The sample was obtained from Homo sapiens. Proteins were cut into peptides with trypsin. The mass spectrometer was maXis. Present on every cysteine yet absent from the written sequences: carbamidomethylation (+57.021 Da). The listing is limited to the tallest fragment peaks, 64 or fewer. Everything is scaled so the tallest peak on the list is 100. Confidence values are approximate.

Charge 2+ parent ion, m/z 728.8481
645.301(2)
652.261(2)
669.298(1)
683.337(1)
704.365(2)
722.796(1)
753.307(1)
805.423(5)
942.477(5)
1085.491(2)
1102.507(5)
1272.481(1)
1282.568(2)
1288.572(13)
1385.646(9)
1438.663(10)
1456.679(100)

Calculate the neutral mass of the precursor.
1455.682 Da, the result of (m/z minus 1.00728) times 2.

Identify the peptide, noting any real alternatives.
APWCHTTNSQVR (good)

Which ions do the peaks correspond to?
652.261 = b5, 704.365 = y6, 753.307 = b6, 805.423 = y7, 942.477 = y8, 1085.491 = y9-NH3, 1102.507 = y9, 1282.568 = b11, 1288.572 = y10, 1385.646 = y11, 1456.679 = precursor

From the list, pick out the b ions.
b5, b6 and b11.

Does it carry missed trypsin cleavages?
The peptide contains none.

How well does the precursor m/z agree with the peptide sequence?
From the calculated m/z, 728.8411, an error of +9.5 ppm follows.

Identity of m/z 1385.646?
At m/z 1385.646 the ion is y11, which denotes the last 11 residues (PWCHTTNSQVR), charge 1+.